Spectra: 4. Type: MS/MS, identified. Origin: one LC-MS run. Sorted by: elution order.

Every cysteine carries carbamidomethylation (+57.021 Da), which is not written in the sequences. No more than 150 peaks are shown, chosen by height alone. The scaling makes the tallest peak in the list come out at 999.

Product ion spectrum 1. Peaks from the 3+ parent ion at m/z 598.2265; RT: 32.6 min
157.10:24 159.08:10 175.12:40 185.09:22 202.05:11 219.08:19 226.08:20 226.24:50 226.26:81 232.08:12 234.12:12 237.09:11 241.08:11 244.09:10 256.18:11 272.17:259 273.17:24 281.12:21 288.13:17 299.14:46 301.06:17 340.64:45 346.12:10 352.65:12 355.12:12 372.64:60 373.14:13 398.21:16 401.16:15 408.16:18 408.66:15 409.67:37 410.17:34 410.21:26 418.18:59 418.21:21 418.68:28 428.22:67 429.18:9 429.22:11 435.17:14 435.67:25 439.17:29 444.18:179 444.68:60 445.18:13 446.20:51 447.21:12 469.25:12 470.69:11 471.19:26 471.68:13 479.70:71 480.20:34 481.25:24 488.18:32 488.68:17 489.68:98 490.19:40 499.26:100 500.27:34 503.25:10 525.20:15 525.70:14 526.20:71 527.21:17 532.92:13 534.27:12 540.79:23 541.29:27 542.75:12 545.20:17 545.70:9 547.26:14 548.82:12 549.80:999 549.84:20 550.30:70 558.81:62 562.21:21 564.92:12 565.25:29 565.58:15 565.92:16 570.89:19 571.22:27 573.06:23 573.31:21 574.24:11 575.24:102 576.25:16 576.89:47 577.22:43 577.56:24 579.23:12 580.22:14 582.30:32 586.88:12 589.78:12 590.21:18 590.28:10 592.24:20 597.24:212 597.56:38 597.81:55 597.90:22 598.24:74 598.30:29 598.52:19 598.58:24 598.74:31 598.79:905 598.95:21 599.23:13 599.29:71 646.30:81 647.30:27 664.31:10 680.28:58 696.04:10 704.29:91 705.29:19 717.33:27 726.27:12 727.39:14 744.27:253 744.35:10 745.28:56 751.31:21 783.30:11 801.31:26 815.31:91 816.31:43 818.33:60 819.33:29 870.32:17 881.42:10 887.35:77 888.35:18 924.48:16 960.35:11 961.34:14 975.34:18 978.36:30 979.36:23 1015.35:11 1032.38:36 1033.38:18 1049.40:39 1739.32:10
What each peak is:
272.17  y2
744.27  y6
575.24  b5
499.26  y5-H3PO4
815.31  y7
704.29  b6
646.30  y6-H3PO4
526.20  y4
428.22  y4-H3PO4
372.64  y6 2+
818.33  b7
680.28  y6-CH4SO
745.28  y6 iso1
446.20  b4
576.89  precursor-CH4SO 3+
299.14  b3
340.64  y6-CH4SO 2+
816.31  y7 iso1
577.22  precursor-CH4SO 3+ iso1
175.12  y1
1049.40  b9
1032.38  b9-NH3
500.27  y5-H3PO4 iso1
488.18  y8 2+
978.36  b8
439.17  y3
819.33  b7 iso1
647.30  y6-H3PO4 iso1
717.33  y7-H3PO4
801.31  b7-NH3
273.17  y2 iso1
157.10  a2
577.56  precursor-CH4SO 3+ iso2
979.36  b8 iso1
185.09  b2
281.12  b3-H2O
418.21  a4
751.31  y7-CH4SO
705.29  b6 iso1
408.16  y7 2+
975.34  y8
1033.38  b9-NH3 iso1
545.20  y9 2+
527.21  y4 iso1
488.68  y8 2+ iso1
408.66  y7 2+ iso1
961.34  b8-NH3
373.14  int EEN
355.12  int EEN-H2O
579.23  y5-H2O
447.21  b4 iso1
726.27  y6-H2O
429.22  y4-H3PO4 iso1
960.35  b8-H2O
346.12  int NCA
429.18  b4-NH3
545.70  y9 2+ iso1
Interpretation: PSNFEENCAM[Oxidation]ASS[Phospho]PR (95%)
Modified residues: oxidation on M10 and phosphorylation on S13
Monoisotopic mass: 1791.6594 Da
Precursor error: -0.9 ppm

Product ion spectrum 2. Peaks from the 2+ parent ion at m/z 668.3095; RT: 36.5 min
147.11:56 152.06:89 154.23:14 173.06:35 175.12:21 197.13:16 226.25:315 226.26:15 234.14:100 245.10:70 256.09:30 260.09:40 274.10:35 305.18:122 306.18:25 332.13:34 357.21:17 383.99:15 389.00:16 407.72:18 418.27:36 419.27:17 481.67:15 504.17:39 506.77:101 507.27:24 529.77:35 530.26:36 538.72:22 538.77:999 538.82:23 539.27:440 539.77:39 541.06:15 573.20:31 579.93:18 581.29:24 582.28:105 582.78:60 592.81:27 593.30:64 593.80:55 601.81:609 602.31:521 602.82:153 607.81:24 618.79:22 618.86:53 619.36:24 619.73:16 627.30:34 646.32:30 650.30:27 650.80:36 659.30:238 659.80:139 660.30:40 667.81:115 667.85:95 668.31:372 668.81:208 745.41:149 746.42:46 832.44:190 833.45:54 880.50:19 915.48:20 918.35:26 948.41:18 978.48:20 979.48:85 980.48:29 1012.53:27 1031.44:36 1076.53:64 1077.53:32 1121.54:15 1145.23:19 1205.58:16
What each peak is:
538.77  y10 2+
539.27  y10 2+ iso1
668.31  precursor 2+
659.30  precursor-H2O 2+
668.81  precursor 2+ iso1
832.44  y8
745.41  y7
659.80  precursor-H2O 2+ iso1
305.18  y3
582.28  y11 2+
506.77  y10-CH4SO 2+
234.14  y2
979.48  y9
245.10  int PM[Oxidation]
1076.53  y10
582.78  y11 2+ iso1
147.11  y1
833.45  y8 iso1
746.42  y7 iso1
660.30  precursor-H2O 2+ iso2
260.09  b3
504.17  b5
539.77  y10 2+ iso2
1031.44  b10
530.26  y10-H2O 2+ iso1
418.27  y4
529.77  y10-H2O 2+
173.06  b2
332.13  int SPM[Oxidation]
1077.53  y10 iso1
573.20  b6-H2O
980.48  y9 iso1
1012.53  y10-CH4SO
918.35  b9
306.18  y3 iso1
507.27  y10-CH4SO 2+ iso1
915.48  y9-CH4SO
407.72  y8-H2O 2+
419.27  y4 iso1
Interpretation: N[Deamidated]GSPM[Oxidation]SPTEIASK (98%)
Modified residues: deamidation on N1 and oxidation on M5
Monoisotopic mass: 1334.6024 Da
Precursor error: +1.5 ppm

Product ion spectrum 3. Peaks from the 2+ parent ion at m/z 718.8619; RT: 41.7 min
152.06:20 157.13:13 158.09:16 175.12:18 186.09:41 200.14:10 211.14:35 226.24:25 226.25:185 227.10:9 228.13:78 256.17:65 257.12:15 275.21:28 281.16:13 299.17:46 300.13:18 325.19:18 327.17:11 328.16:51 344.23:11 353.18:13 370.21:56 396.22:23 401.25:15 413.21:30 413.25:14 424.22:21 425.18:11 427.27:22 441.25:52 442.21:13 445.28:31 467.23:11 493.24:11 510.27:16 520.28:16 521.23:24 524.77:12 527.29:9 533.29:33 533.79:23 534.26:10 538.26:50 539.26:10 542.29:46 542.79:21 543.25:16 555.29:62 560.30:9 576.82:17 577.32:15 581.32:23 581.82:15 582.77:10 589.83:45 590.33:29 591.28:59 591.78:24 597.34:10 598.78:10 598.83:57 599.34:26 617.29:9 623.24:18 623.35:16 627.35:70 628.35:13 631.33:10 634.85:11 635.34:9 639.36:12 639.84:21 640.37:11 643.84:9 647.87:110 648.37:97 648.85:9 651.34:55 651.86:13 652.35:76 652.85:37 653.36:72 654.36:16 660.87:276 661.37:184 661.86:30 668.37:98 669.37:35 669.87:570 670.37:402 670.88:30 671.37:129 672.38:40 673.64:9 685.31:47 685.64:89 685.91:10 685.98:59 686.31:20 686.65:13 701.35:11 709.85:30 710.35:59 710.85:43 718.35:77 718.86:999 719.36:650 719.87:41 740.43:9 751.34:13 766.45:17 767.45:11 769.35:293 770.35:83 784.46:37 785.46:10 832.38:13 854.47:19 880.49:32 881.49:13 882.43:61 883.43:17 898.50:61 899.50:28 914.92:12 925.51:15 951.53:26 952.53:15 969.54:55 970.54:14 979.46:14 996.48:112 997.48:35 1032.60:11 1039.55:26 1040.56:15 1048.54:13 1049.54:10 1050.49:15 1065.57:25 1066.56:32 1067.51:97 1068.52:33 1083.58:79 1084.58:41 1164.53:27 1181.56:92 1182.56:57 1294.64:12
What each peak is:
718.86  precursor 2+
719.36  precursor 2+ iso1
669.87  precursor-H3PO4 2+
670.37  precursor-H3PO4 2+ iso1
769.35  y6
996.48  y8
668.37  b7
1067.51  y9
1181.56  y10
770.35  y6 iso1
1083.58  y10-H3PO4
228.13  int IN
256.17  b3
555.29  b6
882.43  y7
898.50  y8-H3PO4
591.28  y10 2+
710.35  precursor-NH3 2+
598.83  y11-H3PO4 2+
1182.56  y10 iso1
370.21  b4
651.34  b7-NH3
969.54  y9-H3PO4
441.25  b5
538.26  b6-NH3
299.17  int AIN
542.29  y10-H3PO4 2+
719.87  precursor 2+ iso2
1084.58  y10-H3PO4 iso1
186.09  int NA
784.46  y7-H3PO4
211.14  int LP
669.37  b7 iso1
997.48  y8 iso1
1068.52  y9 iso1
445.28  y4-H3PO4
413.21  int INAN
670.88  precursor-H3PO4 2+ iso2
709.85  precursor-H2O 2+
275.21  y2
899.50  y8-H3PO4 iso1
1164.53  y10-NH3
599.34  y11-H3PO4 2+ iso1
591.78  y10 2+ iso1
396.22  int ANLP
542.79  y10-H3PO4 2+ iso1
424.22  b5-NH3
300.13  int NAN
623.24  int PETS[Phospho]K
325.19  int NLP
883.43  y7 iso1
543.25  y4
158.09  int NA-CO
1050.49  y9-NH3
970.54  y9-H3PO4 iso1
413.25  a5
353.18  b4-NH3
442.21  y3
751.34  y6-H2O
1294.64  y11
344.23  y3-H3PO4
640.37  a7
425.18  y3-NH3
539.26  b6-NH3 iso1
582.77  y10-NH3 2+
200.14  int IN-CO
785.46  y7-H3PO4 iso1
534.26  y9 2+
227.10  int PE
527.29  a6
Interpretation: AAINANLPETS[Phospho]KK (98%)
Modified residues: phosphorylation on S11
Monoisotopic mass: 1435.7072 Da
Precursor error: +1.4 ppm
Cleavage: one end was not made by the enzyme

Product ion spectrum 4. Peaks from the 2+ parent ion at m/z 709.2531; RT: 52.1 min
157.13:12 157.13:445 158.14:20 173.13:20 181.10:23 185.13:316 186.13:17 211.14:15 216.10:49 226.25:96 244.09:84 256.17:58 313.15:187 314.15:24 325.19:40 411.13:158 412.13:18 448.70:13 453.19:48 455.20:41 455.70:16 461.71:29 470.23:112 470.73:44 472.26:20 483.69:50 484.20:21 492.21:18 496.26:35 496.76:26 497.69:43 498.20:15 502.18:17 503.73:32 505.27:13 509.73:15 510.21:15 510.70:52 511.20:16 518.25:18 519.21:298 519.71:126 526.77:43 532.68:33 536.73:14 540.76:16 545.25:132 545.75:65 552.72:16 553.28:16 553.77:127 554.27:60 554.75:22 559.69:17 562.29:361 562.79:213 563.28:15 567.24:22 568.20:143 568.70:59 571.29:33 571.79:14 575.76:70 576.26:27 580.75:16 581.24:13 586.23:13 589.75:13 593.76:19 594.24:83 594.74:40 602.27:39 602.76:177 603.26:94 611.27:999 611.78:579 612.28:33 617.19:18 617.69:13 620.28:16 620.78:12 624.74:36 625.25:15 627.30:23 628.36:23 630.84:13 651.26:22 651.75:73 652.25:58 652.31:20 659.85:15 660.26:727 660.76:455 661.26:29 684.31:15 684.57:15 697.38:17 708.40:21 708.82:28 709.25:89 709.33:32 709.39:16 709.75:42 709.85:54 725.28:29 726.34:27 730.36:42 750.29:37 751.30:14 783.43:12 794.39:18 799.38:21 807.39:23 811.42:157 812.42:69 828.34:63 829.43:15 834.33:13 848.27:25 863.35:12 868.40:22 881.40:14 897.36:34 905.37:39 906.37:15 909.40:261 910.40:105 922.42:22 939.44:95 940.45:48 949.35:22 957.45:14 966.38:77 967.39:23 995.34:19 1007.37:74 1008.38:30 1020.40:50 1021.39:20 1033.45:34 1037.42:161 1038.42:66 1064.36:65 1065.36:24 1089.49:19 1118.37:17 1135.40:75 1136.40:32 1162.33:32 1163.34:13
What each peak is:
660.26  precursor-H3PO4 2+
660.76  precursor-H3PO4 2+ iso1
157.13  a2
185.13  b2
909.40  b8-H3PO4
313.15  y3-H3PO4
411.13  y3
568.20  y9-H3PO4 2+
910.40  b8-H3PO4 iso1
709.25  precursor 2+
594.24  b10-H3PO4 2+
1135.40  y9-H3PO4
1007.37  b8
1064.36  y8-H3PO4
568.70  y9-H3PO4 2+ iso1
256.17  b3
216.10  y2-H3PO4
709.75  precursor 2+ iso1
455.20  b8-H3PO4 2+
325.19  b4-H3PO4
594.74  b10-H3PO4 2+ iso1
750.29  y6-H3PO4
624.74  y10-H3PO4 2+
897.36  y7-H3PO4
532.68  y8-H3PO4 2+
503.73  b9-H3PO4 2+
1136.40  y9-H3PO4 iso1
1162.33  y8
1008.38  b8 iso1
661.26  precursor-H3PO4 2+ iso2
726.34  b6
848.27  y6
314.15  y3-H3PO4 iso1
1065.36  y8-H3PO4 iso1
628.36  b6-H3PO4
472.26  b5-H3PO4
158.14  a2 iso1
995.34  y7
617.19  y9 2+
412.13  y3 iso1
186.13  b2 iso1
455.70  b8-H3PO4 2+ iso1
552.72  b9 2+
625.25  y10-H3PO4 2+ iso1
751.30  y6-H3PO4 iso1
1163.34  y8 iso1
617.69  y9 2+ iso1
Interpretation: ALAS[Phospho]FRS[Phospho]NPT[Phospho]N (99%)
Modified residues: phosphorylation on S4, phosphorylation on S7 and phosphorylation on T10
Monoisotopic mass: 1416.4877 Da
Precursor error: +2.8 ppm

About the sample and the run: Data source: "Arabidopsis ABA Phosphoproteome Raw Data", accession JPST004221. organism=Arabidopsis thaliana. The study tracks how the Arabidopsis phosphoproteome responds to abscisic acid over time in shoots and roots. Two-week-old wild-type Col-0 seedlings were treated with 50 µM ABA for 0, 15, 30 and 90 min, with three independent biological replicates per condition. Conditions of this sample: strain: Col-0; genotype: wild type; material: root; treatment: abscisic acid (ABA); dose: 50 µM; time: 0 min; extract: phosphopeptide enrichment (HAMMOC). Proteins were cut into peptides with trypsin. The measurements used Q Exactive as the mass spectrometer and HCD for fragmentation.